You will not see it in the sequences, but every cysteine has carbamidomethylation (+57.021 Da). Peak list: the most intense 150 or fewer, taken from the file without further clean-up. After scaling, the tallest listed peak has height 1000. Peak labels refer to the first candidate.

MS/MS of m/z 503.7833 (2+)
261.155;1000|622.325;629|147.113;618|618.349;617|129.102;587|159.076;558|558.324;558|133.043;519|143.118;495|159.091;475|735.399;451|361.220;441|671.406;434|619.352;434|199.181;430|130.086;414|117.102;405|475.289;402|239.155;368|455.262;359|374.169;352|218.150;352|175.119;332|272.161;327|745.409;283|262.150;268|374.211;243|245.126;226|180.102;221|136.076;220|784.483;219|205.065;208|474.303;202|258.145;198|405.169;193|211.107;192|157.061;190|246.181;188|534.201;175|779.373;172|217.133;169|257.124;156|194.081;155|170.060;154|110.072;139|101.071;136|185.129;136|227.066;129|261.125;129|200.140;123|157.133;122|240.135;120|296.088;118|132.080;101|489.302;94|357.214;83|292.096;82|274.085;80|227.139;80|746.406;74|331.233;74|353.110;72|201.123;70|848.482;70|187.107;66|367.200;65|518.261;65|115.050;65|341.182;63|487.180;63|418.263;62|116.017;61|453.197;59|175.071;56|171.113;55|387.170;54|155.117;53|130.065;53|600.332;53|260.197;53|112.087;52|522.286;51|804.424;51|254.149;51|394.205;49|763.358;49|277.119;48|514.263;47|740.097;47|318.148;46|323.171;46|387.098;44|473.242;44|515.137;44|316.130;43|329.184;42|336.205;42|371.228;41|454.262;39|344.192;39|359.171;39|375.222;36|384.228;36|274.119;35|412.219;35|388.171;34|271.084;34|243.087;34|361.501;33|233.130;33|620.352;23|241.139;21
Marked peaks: 147.113 -> y1 | 218.150 -> y2 | 331.233 -> y3 | 418.263 -> y4 | 475.289 -> y5 | 622.325 -> y6 | 735.399 -> y7 | 848.482 -> y8 | 159.076 -> b2 | 272.161 -> b3 | 129.102 -> y1-H2O | 130.086 -> y1-NH3 | 200.140 -> y2-H2O | 201.123 -> y2-NH3 | 558.324 -> y6-CH4SO | 671.406 -> y7-CH4SO | 254.149 -> b3-H2O | 514.263 -> b5-H2O | 240.135 -> int(GSI-H2O) | 258.145 -> int(GSI) | 274.085 -> int(M(ox)GS-H2O) | 292.096 -> int(M(ox)GS) | 318.148 -> int(IM(ox)G) | 329.184 -> int(GSIA) | 374.211 -> int(LIM(ox)) | 241.139 -> int(GSI-H2O) 13C
Peptide: SALIM(ox)GSIAK
Confidence: near certain
Calculated monoisotopic mass: 1005.5529 Da | Precursor mass error: -0.8 ppm | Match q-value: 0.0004 | Precursor neutral mass: 1005.552 Da

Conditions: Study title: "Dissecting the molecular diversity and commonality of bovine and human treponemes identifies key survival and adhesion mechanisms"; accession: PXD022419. Experimental condition: organism: Treponema pedis; material: cell pellet. Protein digestion was performed with trypsin. Spectra were acquired on Q Exactive.